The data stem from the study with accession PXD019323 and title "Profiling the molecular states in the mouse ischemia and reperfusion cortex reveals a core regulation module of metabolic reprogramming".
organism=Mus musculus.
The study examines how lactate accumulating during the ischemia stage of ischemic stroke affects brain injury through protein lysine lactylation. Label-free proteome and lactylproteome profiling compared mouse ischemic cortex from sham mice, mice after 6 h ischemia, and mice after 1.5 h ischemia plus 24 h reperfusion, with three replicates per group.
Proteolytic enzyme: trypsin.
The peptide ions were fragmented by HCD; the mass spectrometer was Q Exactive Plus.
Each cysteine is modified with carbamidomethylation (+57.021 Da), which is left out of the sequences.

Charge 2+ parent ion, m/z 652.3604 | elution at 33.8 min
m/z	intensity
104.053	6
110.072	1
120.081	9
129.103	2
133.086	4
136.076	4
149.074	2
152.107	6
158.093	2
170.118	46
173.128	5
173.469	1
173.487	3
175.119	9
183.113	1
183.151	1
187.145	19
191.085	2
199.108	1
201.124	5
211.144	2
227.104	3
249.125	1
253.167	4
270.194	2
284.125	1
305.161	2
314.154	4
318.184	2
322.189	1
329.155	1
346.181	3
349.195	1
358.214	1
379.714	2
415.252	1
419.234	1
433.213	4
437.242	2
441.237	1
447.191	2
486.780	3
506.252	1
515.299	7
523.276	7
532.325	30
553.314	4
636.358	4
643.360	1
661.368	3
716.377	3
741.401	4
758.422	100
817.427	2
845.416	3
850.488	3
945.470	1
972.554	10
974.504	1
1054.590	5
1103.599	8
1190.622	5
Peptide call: LSMK[+86.0368]PEPLFR
Confidence: 90%
PTMs: hydroxyisobutyrylation on K4
Formula: C60H98N14O16S
Monoisotopic mass: 1302.7006 Da
Explained intensity: 63%
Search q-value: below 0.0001
Species: Mus musculus
Neutral mass: 1302.706 Da
Peak annotations: 758.422 y6+; 532.325 y4+; 972.554 y7+; 175.119 y1+; 120.081 immonium F; 1103.599 y8+; 515.299 y4-NH3+; 104.053 immonium M; 201.124 b2+; 173.128 a2+; 1190.622 y9+; 433.213 int SMK[+86.0368]; 741.401 y6-NH3+; 314.154 b3-H2O+; 661.368 y5+; 227.104 int PE; 486.780 y7++; 346.181 int MK[+86.0368]; 318.184 int MK[+86.0368]-CO; 305.161 y2-NH3+; 211.144 int PL; 379.714 y6++; 158.093 y1-NH3+; 437.242 int PEPL; 183.151 int PL-CO; 322.189 y2+; 358.214 int PLF; 199.108 int PE-CO; 183.113 b2-H2O+; 441.237 int K[+86.0368]PE